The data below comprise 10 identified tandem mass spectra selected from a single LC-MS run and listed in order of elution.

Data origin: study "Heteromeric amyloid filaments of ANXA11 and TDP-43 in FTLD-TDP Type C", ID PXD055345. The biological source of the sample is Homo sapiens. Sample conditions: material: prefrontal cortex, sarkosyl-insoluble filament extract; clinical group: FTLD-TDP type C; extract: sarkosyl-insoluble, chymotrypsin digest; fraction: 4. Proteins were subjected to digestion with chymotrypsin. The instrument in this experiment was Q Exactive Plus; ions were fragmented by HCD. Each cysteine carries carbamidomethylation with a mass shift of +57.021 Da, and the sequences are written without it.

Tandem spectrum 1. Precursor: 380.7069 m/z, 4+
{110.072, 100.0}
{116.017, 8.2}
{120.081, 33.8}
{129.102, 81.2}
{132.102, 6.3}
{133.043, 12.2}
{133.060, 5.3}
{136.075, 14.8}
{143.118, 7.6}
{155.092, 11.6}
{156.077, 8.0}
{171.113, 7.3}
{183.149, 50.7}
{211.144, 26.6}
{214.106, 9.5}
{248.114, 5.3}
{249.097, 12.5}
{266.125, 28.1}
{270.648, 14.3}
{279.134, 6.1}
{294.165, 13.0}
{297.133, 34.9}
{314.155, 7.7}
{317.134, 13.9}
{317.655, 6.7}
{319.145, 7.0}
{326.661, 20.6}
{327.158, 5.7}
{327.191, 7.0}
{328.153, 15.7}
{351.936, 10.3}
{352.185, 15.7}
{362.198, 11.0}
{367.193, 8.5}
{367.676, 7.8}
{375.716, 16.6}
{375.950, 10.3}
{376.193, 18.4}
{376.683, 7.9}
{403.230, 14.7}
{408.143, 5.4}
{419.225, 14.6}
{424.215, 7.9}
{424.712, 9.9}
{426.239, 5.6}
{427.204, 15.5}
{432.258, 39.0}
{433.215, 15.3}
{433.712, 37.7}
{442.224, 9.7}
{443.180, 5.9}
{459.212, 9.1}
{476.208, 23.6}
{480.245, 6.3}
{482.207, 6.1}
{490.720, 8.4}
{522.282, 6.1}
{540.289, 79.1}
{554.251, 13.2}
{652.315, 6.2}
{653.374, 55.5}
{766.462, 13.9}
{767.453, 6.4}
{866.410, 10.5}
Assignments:
132.10  y1 +L
403.23  y3 +RD
540.29  y4 +H
270.65  y4^2+
653.37  y5 +I
327.19  y5^2+
766.46  y6 +I
432.26  y7^2+ +P
266.13  b2 +HQ
554.25  b4 +CK
328.15  b5^2+ +T
376.68  b6^2+ +P
522.28  y4-18
248.11  b2-18
249.10  b2-17
408.14  b3-18
319.15  b5-18^2+
367.68  b6-18^2+
424.22  b7-18^2+
424.71  b7-17^2+
375.95  precursor-17^4+
183.15  int. PI-28
211.14  int. PI
294.17  int. HR
110.07  H immonium
133.04  C(cam) immonium
Ranked matches:
1. HQCKTPIIHRDL selected as M+2	confident
Mods: only the fixed ones

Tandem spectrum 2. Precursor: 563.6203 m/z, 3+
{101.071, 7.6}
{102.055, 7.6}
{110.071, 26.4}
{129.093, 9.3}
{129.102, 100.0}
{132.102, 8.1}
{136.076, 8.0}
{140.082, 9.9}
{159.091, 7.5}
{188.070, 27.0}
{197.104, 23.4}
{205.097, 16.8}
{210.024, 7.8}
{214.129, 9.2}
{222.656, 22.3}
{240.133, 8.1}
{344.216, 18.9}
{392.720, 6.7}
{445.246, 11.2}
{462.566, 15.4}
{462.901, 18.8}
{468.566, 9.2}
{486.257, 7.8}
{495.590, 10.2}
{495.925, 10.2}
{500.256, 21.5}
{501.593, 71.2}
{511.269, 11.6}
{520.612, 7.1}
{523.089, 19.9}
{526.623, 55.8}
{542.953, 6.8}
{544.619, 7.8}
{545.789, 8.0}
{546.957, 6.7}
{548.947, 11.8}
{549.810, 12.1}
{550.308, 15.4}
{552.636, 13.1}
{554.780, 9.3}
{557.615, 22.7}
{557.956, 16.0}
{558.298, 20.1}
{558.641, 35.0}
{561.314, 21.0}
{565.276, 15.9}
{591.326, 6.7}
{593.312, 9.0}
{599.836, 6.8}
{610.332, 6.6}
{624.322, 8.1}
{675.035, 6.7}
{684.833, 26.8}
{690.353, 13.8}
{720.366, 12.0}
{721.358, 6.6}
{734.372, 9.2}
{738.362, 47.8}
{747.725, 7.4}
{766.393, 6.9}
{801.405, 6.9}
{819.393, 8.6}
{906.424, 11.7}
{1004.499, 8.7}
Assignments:
205.10  y1 +W
561.31  y4 +TRV
690.35  y5 +E
819.39  y6 +E
906.42  y7 +S
738.36  y12^2+
214.13  b2 +GR
500.26  b9^2+
197.10  b2-17
766.39  b7-17
684.83  b12-17^2+
734.37  b13-17^2+
557.62  precursor-18^3+
101.07  Q immonium
102.06  E immonium
159.09  W immonium
Ranked matches:
1. GRPRTSQSEETRVW	probable
Mods: none
Precursor mass error: +0.0 ppm

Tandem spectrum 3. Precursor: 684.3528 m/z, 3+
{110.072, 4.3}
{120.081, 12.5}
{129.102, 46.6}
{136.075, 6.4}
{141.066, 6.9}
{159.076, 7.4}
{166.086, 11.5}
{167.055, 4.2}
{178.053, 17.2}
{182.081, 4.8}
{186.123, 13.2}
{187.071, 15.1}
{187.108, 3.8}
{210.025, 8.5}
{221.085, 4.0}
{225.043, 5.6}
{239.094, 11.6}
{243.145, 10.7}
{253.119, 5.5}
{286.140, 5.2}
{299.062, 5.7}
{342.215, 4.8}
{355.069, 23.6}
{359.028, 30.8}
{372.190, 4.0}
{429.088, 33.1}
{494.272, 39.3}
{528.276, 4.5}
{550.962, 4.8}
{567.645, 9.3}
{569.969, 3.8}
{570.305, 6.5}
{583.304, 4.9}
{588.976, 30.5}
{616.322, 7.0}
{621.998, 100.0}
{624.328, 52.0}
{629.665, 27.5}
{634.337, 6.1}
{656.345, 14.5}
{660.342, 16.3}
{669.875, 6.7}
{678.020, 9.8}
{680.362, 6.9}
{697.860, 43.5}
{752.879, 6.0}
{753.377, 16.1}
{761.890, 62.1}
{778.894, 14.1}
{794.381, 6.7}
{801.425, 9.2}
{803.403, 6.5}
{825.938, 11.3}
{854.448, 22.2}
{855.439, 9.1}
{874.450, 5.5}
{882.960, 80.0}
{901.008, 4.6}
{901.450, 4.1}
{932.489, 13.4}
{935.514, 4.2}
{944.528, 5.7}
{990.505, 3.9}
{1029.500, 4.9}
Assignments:
182.08  y1 +Y
494.27  y4 +VGR
794.38  y7 +GQD
624.33  y11^2+
697.86  y12^2+ +F
761.89  y13^2+ +Q
825.94  y14^2+ +K
854.45  y15^2+ +G
882.96  y16^2+ +G
588.98  y16^3+
932.49  y17^2+ +V
622.00  y17^3+
660.34  y18^3+ +D
187.07  b2 +AD
286.14  b3 +V
528.28  b6 +GGK
803.40  b8 +QF
778.89  b15^2+
752.88  y13-18^2+
753.38  y13-17^2+
874.45  y16-17^2+
159.08  a2
678.02  precursor-18^3+
186.12  int. GK
243.15  int. GGK
342.22  int. VGGK
120.08  F immonium
136.08  Y immonium
Ranked matches:
1. ADVGGKQFPVTRGQDVGRY selected as M+1	confident
Mods: none

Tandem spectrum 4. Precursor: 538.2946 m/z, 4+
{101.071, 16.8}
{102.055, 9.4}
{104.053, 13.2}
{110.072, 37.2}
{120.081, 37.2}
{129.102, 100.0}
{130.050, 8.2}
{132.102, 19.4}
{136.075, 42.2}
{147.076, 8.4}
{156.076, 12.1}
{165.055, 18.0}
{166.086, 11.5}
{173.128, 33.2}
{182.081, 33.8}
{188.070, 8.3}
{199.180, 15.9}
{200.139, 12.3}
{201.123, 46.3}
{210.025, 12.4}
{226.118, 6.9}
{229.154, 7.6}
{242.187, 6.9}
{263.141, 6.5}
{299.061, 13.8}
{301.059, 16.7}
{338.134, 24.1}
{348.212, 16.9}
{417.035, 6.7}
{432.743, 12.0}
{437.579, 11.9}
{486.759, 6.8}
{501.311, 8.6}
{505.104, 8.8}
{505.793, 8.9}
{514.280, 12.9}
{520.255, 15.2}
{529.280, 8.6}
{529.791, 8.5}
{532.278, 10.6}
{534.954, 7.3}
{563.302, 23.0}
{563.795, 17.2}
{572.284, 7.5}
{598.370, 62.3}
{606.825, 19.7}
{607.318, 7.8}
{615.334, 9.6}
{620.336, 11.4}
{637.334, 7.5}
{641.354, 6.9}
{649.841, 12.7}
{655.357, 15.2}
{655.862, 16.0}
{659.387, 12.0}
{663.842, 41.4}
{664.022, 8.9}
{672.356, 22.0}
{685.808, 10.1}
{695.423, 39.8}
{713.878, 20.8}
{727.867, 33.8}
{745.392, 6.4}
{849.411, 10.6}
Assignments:
132.10  y1 +L
501.31  y5
598.37  y6 +P
695.42  y7 +P
348.21  y7^2+
201.12  b2 +TV
505.79  b9^2+
563.30  b10^2+ +D
606.83  b11^2+ +S
663.84  b12^2+ +N
727.87  b13^2+ +Q
173.13  a2
101.07  Q immonium
Ranked matches:
1. TVAIRRPTDDSNQPPGRGVL selected as M+1	probable
Mods: none

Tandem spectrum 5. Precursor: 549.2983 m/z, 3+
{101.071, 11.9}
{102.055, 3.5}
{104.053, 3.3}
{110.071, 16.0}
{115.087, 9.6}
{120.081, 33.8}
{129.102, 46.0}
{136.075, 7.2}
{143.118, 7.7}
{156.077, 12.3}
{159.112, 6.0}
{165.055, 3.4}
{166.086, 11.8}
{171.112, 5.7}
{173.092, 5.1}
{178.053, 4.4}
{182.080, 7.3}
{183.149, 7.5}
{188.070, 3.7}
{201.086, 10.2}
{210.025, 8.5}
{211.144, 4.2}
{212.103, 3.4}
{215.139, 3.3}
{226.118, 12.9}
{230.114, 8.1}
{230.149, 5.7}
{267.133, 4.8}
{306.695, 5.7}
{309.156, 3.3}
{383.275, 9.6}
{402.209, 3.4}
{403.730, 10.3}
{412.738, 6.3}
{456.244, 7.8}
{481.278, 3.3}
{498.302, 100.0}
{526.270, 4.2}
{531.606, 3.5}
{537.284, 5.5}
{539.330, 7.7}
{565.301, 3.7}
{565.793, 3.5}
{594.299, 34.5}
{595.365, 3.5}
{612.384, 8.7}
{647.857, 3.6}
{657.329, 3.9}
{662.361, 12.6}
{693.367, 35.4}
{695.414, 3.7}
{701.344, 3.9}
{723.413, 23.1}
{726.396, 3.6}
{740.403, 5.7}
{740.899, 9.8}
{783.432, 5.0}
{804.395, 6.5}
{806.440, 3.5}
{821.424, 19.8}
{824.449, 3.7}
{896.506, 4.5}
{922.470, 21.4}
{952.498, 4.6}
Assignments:
166.09  y1 +F
594.30  y5
693.37  y6 +V
821.42  y7 +Q
922.47  y8 +T
383.28  b3 +RLI
498.30  b4 +D
723.41  b6 +PQ
412.74  b7^2+ +T
647.86  b11^2+
740.40  b13^2+ +AN
804.40  y7-17
402.21  y7-18^2+
481.28  b4-17
806.44  b7-18
403.73  b7-18^2+
695.41  a6
212.10  int. QT-18
226.12  int. PQ
230.11  int. QT
101.07  Q immonium
120.08  F immonium
740.90  b13^2+ isotope
Ranked matches:
1. RLIDPQTQVSRANF selected as M+1	confident
Mods: none

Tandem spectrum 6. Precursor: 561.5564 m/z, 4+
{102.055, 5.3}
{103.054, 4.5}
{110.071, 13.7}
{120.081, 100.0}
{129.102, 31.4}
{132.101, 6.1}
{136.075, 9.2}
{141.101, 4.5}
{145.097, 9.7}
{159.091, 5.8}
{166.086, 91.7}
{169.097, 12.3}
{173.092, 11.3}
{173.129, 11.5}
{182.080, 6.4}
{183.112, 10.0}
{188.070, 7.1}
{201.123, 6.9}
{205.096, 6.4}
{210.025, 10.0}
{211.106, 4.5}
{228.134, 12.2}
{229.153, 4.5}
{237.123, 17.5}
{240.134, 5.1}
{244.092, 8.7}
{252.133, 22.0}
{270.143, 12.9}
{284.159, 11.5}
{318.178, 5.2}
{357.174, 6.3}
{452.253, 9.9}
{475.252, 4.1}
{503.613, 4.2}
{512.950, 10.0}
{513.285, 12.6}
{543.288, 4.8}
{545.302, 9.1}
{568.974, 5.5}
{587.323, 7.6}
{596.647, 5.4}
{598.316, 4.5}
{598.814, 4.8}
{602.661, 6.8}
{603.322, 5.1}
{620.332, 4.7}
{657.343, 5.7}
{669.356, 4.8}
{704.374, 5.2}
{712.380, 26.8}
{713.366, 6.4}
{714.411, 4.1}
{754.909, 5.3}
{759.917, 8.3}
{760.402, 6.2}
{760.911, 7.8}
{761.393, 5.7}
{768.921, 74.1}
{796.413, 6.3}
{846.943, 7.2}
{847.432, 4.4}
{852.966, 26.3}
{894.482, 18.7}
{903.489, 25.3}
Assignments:
166.09  y1 +F
237.12  y2 +A
228.13  b2 +VQ
357.17  b3 +E
714.41  b6 +KTK
712.38  b12^2+
475.25  b12^3+
768.92  b13^2+ +I
512.95  b13^3+
545.30  b14^3+ +P
852.97  b15^2+ +A
568.97  b15^3+
903.49  b16^2+ +T
602.66  b16^3+
211.11  b2-17
759.92  b13-18^2+
760.40  b13-17^2+
894.48  b16-18^2+
141.10  int. PA-28
145.10  int. AT-28
169.10  int. PA
173.09  int. AT
173.13  int. TV-28
183.11  int. TV-18
201.12  int. TV
252.13  int. PAT-18
270.14  int. PAT
102.06  E immonium
110.07  H immonium
120.08  F immonium
513.29  b13^3+ isotope
Ranked matches:
1. VQEKTKHKSEVEIPATVTAF selected as M+1	confident
Mods: none

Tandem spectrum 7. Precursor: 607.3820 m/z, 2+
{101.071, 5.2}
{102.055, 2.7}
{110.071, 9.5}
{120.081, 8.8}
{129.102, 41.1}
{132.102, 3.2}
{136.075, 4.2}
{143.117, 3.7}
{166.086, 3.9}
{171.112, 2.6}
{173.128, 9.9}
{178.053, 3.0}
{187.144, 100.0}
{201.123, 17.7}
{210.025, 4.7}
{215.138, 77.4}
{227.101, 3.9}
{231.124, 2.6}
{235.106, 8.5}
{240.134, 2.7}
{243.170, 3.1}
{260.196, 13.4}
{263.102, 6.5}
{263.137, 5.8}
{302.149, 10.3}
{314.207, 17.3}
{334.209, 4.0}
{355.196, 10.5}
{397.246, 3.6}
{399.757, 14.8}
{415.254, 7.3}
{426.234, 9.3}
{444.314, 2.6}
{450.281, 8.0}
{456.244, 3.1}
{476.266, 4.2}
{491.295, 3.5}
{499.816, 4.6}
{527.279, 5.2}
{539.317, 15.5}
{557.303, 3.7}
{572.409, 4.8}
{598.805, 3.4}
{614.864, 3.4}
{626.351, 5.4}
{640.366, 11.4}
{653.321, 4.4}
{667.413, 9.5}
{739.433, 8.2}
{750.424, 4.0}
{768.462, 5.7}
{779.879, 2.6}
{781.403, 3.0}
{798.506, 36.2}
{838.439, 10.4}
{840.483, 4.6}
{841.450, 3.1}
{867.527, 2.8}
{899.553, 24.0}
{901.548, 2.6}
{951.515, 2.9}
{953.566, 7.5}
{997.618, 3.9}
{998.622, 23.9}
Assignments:
132.10  y1 +L
260.20  y2 +K
444.31  y4 +AI
572.41  y5 +K
798.51  y7 +PE
399.76  y7^2+
899.55  y8 +T
450.28  y8^2+
998.62  y9 +V
499.82  y9^2+
215.14  b2 +TL
314.21  b3 +V
415.25  b4 +T
840.48  b8
953.57  b9 +I
243.17  y2-17
397.25  b4-18
187.14  a2
173.13  int. VT-28
201.12  int. VT
227.10  int. PE
355.20  int. PEK
426.23  int. PEKA
456.24  int. TPEK
539.32  int. PEKAI
667.41  int. PEKAIK
102.06  E immonium
Ranked matches:
1. TLVTPEKAIKL selected as M+1	confident
Mods: none

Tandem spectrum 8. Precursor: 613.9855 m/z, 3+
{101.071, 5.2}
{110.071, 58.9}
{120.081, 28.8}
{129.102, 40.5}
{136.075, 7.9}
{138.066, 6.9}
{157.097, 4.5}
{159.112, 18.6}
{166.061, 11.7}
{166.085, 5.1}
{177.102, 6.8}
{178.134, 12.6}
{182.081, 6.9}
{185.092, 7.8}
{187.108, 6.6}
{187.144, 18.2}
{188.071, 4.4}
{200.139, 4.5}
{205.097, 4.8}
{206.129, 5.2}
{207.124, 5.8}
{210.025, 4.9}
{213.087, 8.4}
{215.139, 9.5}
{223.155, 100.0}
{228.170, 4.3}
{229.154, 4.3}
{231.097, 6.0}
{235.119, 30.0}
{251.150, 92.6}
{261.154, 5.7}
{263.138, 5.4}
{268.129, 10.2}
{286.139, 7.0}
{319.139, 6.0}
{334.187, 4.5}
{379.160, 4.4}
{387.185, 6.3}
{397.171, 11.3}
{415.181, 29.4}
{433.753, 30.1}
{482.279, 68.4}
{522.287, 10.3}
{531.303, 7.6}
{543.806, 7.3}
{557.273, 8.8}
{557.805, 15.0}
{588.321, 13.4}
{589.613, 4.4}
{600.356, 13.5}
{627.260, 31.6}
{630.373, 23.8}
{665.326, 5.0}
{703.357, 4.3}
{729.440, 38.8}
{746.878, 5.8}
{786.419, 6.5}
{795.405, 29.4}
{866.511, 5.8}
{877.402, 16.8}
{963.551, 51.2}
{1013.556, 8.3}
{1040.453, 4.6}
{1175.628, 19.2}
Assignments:
205.10  y1 +W
531.30  y4 +RIG
630.37  y5 +V
729.44  y6 +V
433.75  y7^2+ +H
963.55  y8 +P
482.28  y8^2+
1175.63  y10 +PD
588.32  y10^2+
703.36  y12^2+ +TE
746.88  y13^2+ +S
795.41  y14^2+ +P
251.15  b2 +HL
665.33  b6
877.40  b8 +PD
223.16  a2
157.10  int. PS-28
185.09  int. PS
207.12  int. PH-28
213.09  int. PD
231.10  int. TE
235.12  int. PH
268.13  int. PST-18
286.14  int. PST
334.19  int. PHV
415.18  int. PSTE
627.26  int. PSTEPD
110.07  H immonium
Ranked matches:
1. HLPSTEPDPHVVRIGW	confident
Mods: none
Precursor mass error: -4.4 ppm

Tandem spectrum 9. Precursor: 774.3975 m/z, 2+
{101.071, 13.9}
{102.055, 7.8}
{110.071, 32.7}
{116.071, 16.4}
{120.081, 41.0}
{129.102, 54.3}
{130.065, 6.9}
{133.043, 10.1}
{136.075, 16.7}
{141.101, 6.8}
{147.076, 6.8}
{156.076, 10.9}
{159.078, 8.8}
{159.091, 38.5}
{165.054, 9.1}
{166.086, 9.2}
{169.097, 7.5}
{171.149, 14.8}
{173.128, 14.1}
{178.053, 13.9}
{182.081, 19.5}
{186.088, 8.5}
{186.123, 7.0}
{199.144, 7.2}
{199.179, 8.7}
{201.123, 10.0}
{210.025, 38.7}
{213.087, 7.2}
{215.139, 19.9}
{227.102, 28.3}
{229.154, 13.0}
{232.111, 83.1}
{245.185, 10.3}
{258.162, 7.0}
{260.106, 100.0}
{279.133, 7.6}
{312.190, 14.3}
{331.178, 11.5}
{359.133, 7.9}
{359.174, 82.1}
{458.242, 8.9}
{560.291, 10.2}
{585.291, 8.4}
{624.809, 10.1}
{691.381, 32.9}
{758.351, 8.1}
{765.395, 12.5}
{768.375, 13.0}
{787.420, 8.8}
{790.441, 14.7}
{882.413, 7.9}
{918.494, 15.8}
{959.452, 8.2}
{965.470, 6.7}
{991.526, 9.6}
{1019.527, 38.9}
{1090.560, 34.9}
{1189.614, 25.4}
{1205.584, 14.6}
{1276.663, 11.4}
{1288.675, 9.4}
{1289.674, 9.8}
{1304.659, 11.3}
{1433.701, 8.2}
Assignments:
245.19  y2 +LL
691.38  y6
790.44  y7 +V
918.49  y9 +GA
1090.56  y11 +GD
1189.61  y12 +V
1288.68  y13 +V
260.11  b2 +CV
359.17  b3 +V
458.24  b4 +V
758.35  b8
133.04  a1
232.11  a2
331.18  a3
765.40  precursor-18^2+
1289.67  y13 isotope
Ranked matches:
1. CVVVGDGAVGKTCLL	confident
Mods: only the fixed ones
Precursor mass error: -2.8 ppm

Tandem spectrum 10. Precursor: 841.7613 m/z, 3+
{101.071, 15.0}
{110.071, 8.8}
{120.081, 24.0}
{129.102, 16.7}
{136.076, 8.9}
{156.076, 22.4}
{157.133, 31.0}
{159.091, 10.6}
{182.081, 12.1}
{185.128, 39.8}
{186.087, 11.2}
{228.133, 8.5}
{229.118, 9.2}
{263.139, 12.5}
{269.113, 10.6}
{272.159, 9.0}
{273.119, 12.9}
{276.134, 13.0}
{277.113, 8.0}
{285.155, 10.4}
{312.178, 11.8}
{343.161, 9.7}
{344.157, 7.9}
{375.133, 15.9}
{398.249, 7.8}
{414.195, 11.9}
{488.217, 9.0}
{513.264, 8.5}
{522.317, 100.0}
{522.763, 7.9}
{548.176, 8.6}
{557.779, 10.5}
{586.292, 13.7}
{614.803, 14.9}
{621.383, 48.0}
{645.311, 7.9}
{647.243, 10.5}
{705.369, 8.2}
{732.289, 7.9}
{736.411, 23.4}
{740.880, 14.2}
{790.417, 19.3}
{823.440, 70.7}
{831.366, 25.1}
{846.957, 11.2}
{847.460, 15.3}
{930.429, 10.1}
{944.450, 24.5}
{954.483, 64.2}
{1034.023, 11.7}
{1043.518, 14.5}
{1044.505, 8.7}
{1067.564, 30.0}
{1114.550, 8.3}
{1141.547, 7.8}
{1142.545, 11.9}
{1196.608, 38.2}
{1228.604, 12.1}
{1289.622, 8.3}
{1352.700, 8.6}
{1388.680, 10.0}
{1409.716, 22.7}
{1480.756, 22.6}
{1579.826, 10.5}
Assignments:
156.08  y1 +H
312.18  y2 +R
522.32  y4 +PI
621.38  y5 +V
736.41  y6 +D
823.44  y7 +S
954.48  y8 +M
1067.56  y9 +L
1196.61  y10 +E
1352.70  y12 +GV
1409.72  y13 +G
705.37  y13^2+
1480.76  y14 +A
740.88  y14^2+
1579.83  y15 +V
790.42  y15^2+
846.96  y16^2+ +I
1034.02  y19^2+ +CDV
185.13  b2 +IA
272.16  b3 +S
831.37  b8
944.45  b9 +I
1043.52  b10 +V
1114.55  b11 +A
1228.60  b13 +GG
157.13  a2
186.09  int. GQ
228.13  int. VAG
229.12  int. VE
273.12  int. SGQ
285.16  int. VAGG
343.16  int. GGVE
344.16  int. ASGQ
375.13  int. CDV
488.22  int. CDVI
101.07  Q immonium
110.07  H immonium
847.46  y16^2+ isotope
Ranked matches:
1. IASGQCDVIVAGGVELMSDVPIRH	confident
Mods: only the fixed ones
Precursor mass error: -0.0 ppm